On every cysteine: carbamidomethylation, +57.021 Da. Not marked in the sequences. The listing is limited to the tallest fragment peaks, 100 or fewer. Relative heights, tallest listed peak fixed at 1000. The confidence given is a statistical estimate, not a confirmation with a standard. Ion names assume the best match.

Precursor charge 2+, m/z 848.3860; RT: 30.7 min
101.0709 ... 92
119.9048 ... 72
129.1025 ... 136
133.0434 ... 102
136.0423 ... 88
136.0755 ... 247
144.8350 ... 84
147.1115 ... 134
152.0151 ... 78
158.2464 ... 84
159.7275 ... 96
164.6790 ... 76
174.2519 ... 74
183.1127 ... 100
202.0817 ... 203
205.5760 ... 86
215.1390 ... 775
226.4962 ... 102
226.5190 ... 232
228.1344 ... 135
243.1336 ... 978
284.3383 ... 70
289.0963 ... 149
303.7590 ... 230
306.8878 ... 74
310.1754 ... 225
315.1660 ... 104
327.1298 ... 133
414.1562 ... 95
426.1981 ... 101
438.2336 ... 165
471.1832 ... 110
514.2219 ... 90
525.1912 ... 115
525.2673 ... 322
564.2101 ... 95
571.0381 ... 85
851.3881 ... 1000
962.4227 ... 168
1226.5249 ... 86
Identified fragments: {"y1": 147.1115, "y2": 310.1754, "y4": 438.2336, "y5": 525.2673, "y8": 851.3881, "y8²⁺": 426.1981, "b2": 243.1336, "y1-H2O": 129.1025, "y9-NH3": 962.4227, "a2": 215.1390, "internal NS": 202.0817, "internal IN": 228.1344, "internal CQ": 289.0963, "internal INS": 315.1660, "internal PND": 327.1298, "internal PNDSG": 471.1832, "imm(Q)": 101.0709, "imm(C(cam))": 133.0434, "imm(Y)": 136.0755}
Suggested sequence: LEINSCQPNDSGAYK
Assignment confidence: almost certain, 99%
Other candidates: n/a
Modified residues: only the fixed ones | Elemental formula: C70H110N20O27S | Calculated monoisotopic mass: 1694.7570 Da | Mass error: +0.3 ppm | Intensity explained: 71% | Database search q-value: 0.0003 | Organism: Drosophila melanogaster

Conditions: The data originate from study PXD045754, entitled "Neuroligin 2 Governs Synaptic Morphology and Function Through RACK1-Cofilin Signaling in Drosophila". The sample under study is from Drosophila melanogaster. Pull-down of protein complexes from Drosophila adult head lysates with GFP-Trap agarose or GST antibody plus Protein A/G agarose; trypsin digestion; LC-MS/MS on Q Exactive; searched against UniProt Drosophila proteins. Digestion: trypsin. Spectra from Q Exactive, fragmentation method HCD.